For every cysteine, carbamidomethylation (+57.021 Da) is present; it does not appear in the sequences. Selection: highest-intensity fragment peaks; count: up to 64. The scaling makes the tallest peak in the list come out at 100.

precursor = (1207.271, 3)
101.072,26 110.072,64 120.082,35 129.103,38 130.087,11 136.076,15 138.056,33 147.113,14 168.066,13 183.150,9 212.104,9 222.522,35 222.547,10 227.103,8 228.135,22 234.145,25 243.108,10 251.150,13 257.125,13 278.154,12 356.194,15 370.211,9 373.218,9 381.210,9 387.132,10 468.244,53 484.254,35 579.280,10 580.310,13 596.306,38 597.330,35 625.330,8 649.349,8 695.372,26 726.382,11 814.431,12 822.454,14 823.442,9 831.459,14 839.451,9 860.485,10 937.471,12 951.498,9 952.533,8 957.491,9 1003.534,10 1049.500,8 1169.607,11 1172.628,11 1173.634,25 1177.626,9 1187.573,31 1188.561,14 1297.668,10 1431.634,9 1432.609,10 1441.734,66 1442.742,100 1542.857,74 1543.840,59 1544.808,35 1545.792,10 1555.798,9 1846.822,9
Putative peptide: LNQQLLSKDEQLLHLSSQLEDSYNQVQSFSK - 90%
Formula: C157H251N43O55 | Theoretical neutral mass: 3618.8166 Da | Matched intensity: 49% | Bond coverage: 17 of 30 | Protein's organism: Homo sapiens | Measured neutral mass: 3618.791 Da
Peak labels:
imm. H	110.072
y_4	468.244
y_1-H2O	129.103
y_5	596.306
imm. F	120.082
b_5	597.330
b_4	484.254
y_10	1187.573
y_6	695.372
imm. Q	101.072
y_2	234.145
b_2	228.135
imm. Y	136.076
b_3	356.194
y_1	147.113
b_14-NH3^2	822.454
int(LH)	251.150
int(QQ)	257.125
b_5-NH3	580.310
y_8	937.471
y_1-NH3	130.087
b_10	1169.607
b_11	1297.668
y_5-NH3	579.280
int(NQ)	243.108
y_7	823.442
int(QQL)	370.211
y_3	381.210
y_12	1431.634
y_16	1846.822
b_11^2	649.349

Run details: The sample comes from Homo sapiens. Experimental condition: material: kidney tissue; method: LC-MS/MS, Q Exactive HF. The protease used was trypsin. MS/MS fragmentation: HCD.